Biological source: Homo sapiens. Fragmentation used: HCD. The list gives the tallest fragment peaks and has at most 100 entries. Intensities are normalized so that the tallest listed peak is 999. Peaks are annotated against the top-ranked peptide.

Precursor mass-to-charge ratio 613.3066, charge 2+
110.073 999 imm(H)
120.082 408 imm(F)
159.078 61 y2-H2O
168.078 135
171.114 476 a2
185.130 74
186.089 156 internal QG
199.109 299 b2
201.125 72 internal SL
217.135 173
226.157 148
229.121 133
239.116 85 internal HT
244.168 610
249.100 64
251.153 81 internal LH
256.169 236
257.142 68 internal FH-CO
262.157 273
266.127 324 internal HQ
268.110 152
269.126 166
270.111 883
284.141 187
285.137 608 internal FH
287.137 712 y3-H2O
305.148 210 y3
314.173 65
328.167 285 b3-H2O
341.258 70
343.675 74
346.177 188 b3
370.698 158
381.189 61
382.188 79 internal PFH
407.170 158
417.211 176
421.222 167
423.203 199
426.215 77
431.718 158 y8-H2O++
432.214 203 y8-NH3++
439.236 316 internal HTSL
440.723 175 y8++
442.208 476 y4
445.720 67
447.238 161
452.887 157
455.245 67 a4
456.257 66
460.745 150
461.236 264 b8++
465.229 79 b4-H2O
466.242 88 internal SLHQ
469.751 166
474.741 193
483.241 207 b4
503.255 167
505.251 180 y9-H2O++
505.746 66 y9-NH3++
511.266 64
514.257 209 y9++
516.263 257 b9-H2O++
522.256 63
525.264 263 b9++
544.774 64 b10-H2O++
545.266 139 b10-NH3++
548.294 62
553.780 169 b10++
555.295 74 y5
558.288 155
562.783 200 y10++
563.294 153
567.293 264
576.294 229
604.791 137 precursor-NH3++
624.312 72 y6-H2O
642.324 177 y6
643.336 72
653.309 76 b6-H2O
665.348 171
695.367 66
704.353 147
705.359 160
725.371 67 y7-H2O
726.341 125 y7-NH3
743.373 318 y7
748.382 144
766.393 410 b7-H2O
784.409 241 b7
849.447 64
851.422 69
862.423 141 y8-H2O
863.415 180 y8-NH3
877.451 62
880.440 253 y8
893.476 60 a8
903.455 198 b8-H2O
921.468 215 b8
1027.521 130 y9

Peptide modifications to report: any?
No, there is none to report.

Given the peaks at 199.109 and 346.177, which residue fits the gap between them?
Between the peaks lies a gap of 147.068, matching phenylalanine (F), for which the residue mass is 147.068.

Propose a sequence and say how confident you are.
TPFHTSLHQGT
Certainty: 99%